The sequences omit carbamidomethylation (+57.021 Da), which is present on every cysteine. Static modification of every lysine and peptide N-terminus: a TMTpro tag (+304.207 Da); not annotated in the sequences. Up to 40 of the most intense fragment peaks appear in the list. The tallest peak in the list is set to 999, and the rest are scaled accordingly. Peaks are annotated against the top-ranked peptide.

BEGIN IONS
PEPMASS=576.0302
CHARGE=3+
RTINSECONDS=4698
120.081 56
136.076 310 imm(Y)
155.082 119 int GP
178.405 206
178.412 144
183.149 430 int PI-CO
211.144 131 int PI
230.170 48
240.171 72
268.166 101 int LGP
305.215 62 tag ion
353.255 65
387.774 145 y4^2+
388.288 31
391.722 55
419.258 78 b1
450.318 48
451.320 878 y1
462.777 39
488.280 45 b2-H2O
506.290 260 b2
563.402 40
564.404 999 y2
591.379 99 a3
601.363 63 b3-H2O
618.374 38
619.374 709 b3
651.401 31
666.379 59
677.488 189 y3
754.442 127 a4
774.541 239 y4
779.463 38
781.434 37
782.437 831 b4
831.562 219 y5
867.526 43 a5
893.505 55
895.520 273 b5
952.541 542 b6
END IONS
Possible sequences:
- NSLYLGPILK | confident, 99%
Theoretical neutral mass: 1725.0686 Da; Error: +0.1 ppm; Intensity explained: 87%; Bond coverage: 9 of 9; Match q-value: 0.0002; Taxon: Homo sapiens; Residues whose order the peaks leave open: none

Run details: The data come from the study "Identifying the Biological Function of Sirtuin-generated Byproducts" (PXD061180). Taxonomy: Homo sapiens. Experimental condition: strain: HCT116; material: cell lysate; extract: soluble fraction after 48-58 °C heat gradient; multiplexed treatments: water control, O-acetyl-ADP-ribose, ADP-ribose, nicotinamide, NAD, AMP (1 mM each). The peptides come from proteins digested with trypsin. Instrument: Orbitrap Fusion Lumos; fragmentation: HCD.